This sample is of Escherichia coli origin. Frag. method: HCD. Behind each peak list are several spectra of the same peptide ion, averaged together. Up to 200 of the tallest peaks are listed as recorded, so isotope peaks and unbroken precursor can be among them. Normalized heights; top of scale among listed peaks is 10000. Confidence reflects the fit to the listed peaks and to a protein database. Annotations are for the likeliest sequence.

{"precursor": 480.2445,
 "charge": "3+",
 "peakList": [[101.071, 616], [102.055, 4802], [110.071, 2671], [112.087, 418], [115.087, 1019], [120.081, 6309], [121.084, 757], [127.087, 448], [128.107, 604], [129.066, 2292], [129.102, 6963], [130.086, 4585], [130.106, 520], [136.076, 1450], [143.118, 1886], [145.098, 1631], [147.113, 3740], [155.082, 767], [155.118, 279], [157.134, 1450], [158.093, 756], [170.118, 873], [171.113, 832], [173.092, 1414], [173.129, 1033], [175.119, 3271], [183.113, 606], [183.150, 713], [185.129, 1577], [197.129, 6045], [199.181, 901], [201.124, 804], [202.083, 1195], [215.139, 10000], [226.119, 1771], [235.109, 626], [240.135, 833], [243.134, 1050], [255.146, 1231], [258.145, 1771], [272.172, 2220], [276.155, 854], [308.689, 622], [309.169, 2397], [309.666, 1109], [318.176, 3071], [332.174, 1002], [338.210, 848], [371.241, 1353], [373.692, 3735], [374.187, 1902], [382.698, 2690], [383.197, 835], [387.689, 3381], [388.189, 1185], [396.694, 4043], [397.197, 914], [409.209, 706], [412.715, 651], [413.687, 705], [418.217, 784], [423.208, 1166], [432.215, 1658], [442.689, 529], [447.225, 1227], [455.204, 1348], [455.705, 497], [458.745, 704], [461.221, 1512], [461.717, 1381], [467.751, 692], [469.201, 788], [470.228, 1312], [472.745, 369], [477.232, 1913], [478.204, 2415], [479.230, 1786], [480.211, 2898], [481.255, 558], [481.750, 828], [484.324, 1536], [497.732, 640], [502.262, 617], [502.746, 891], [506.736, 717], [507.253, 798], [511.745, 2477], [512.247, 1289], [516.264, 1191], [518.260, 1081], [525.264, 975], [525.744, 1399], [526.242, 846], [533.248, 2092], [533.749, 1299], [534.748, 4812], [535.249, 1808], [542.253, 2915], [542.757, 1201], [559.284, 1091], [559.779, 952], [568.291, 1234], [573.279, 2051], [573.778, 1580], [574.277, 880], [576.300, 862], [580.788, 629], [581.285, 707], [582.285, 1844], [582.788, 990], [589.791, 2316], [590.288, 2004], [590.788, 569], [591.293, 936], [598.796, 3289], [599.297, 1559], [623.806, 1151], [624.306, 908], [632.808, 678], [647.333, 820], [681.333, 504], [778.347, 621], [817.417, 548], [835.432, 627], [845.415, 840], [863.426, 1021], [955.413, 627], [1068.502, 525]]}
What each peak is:
215.139	a2
129.102	y1-H2O
102.055	a1
130.086	y1-NH3
147.113	y1
598.796	y11^2+
542.253	y10^2+
589.791	y11-H2O^2+
533.248	y10-H2O^2+
590.288	y11-H2O^2+ isotope
477.232	y4
258.145	y2-H2O
599.297	y11^2+ isotope
533.749	y10-H2O^2+ isotope
542.757	y10^2+ isotope
243.134	b2
863.426	b8
576.300	y5
276.155	y2
338.210	b3-H2O
845.415	b8-H2O
647.333	y6
506.736	y9^2+
497.732	y9-H2O^2+
835.432	a8
590.788	y11-H2O^2+ 2nd isotope
130.106	y1-H2O isotope
Candidate sequences:
1. EILAVVEAVSNEK plus a potassium ion in place of a proton (+37.956 Da), site not determined	99%
Protein match: Transcription termination/antitermination protein NusA (nusA, P0AFF6); Residues: 4-16; Protein's organism: Escherichia coli